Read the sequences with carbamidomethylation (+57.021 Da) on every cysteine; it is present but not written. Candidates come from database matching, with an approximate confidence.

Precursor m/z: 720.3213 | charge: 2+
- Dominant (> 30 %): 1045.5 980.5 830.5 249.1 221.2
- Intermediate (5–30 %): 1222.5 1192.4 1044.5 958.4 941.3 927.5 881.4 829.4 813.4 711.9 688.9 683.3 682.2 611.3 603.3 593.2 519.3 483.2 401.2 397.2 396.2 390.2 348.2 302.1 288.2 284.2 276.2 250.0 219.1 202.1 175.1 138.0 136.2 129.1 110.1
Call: (pyro)-QHFSQFYENTR (confidence 99%)
Mods: cyclisation to pyroglutamate on the N-terminus | Theoretical neutral mass: 1438.6266 Da | Mass error: +1.0 ppm | Share of listed intensity explained: 42% | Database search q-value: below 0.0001 | Precursor neutral mass: 1438.628 Da | Order not fixed by the main ion series: Q1-H2
Fragment matches: 175.1 [y1] | 276.2 [y2] | 390.2 [y3] | 519.3 [y4] | 682.2 [y5] | 829.4 [y6] | 1044.5 [y8] | 249.1 [b2] | 396.2 [b3] | 483.2 [b4] | 611.3 [b5] | 593.2 [b5-H2O] | 221.2 [a2] | 110.1 [imm. H] | 136.2 [imm. Y]

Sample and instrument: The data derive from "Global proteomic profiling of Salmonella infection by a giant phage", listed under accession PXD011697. Sample species: Salmonella phage SPN3US. The study asks whether mass spectrometry can characterise the proteome of the giant Salmonella phage SPN3US during liquid infection of Salmonella Typhimurium. Cultures were infected with phage or mock-infected with buffer and sampled at several time points after infection. Whole-cell proteins were separated by SDS-PAGE and each lane was cut into slices for LC-MS/MS. Sample details: material: cells; medium: M9CA medium with glucose. Enzymatic digestion was performed using trypsin. Data acquired on Orbitrap Fusion Lumos. MS2 resolution: low (0.5 m/z tolerance).